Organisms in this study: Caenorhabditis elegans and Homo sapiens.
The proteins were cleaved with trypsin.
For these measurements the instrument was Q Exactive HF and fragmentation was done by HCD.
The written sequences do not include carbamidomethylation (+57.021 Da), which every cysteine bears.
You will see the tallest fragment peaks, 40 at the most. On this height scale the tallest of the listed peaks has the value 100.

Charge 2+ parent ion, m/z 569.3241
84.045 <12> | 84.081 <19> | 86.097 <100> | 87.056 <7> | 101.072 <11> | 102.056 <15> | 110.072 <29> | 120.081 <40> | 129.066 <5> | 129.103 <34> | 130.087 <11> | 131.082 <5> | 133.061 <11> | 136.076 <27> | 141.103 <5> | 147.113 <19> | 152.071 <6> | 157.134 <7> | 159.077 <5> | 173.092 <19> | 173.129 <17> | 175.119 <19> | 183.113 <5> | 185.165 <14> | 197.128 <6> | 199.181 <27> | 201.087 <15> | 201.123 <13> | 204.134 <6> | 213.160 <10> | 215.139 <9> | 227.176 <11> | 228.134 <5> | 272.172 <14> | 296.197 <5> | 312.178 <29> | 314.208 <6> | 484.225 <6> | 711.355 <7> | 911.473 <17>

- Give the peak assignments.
  86.10: immonium L/I | 87.06: immonium N | 110.07: immonium H | 173.13: internal LS-CO | 175.12: y1 | 183.11: internal LS-H2O | 199.18: a2 | 201.12: internal LS | 227.18: b2 | 228.13: internal LN | 296.20: b3-H2O | 312.18: y2 | 314.21: b3 | 484.23: y4 | 711.36: y6 | 911.47: y8

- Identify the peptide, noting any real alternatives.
  ILSLNIGDHR
Certainty: 99%

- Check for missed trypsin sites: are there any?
  Zero missed sites.